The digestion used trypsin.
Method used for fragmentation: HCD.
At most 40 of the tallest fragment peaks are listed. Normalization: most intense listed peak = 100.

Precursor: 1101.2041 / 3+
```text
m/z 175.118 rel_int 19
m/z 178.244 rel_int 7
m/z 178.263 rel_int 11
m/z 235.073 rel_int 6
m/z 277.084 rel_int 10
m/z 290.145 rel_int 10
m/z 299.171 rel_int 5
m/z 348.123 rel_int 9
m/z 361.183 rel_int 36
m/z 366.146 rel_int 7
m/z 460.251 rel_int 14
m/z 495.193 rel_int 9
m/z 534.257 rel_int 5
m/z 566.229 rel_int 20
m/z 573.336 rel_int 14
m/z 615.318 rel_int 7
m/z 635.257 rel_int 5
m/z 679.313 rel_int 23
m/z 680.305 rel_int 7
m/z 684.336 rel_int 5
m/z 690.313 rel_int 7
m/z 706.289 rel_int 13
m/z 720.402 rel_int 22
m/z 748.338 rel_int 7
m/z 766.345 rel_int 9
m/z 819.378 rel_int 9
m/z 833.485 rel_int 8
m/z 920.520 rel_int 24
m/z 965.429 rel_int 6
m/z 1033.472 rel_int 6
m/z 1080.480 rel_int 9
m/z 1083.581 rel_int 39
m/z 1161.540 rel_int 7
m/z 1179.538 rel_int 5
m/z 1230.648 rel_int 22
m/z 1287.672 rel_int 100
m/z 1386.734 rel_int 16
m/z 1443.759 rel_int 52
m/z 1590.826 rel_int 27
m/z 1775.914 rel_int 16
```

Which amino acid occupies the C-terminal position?
Arginine [R].

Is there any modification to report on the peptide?
Yes, modified as follows: oxidation on M3 and oxidation on M14.

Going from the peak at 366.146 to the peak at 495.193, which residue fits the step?
Gap 129.047: glutamate (E), residue mass 129.043.

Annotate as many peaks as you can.
  175.118 y1 +R
  290.145 y2 +D
  361.183 y3 +A
  460.251 y4 +V
  573.336 y5 +L
  720.402 y6 +F
  833.485 y7 +L
  920.520 y8 +S
  1083.581 y9 +Y
  1230.648 y10 +F
  1287.672 y11 +G
  1386.734 y12 +V
  1443.759 y13 +G
  1590.826 y14 +F
  1775.914 y16 +GQ
  366.146 b3 +AFM[Oxidation]
  495.193 b4 +E
  566.229 b5 +A
  679.313 b6 +L
  766.345 b7 +S
  965.429 b10 +AGA
  1080.480 b11 +D
  1179.538 b12 +V
  748.338 b7-H2O
  819.378 b8-H2O
  1161.540 b12-H2O
  235.073 int. SM[Oxidation]
  277.084 int. M[Oxidation]E
  299.171 int. IGQ
  348.123 int. M[Oxidation]EA

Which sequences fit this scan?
{"AFM[Oxidation]EALSAGADVSM[Oxidation]IGQFGVGFYSLFLVADR": 0.99}

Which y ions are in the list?
y1, y2, y3, y4, y5, y6, y7, y8, y9, y10, y11, y12, y13, y14 and y16.

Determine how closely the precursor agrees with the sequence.
From the calculated m/z, 1101.2018, an error of +2.1 ppm follows.

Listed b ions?
b3, b4, b5, b6, b7, b10, b11 and b12.

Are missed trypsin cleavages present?
None were missed.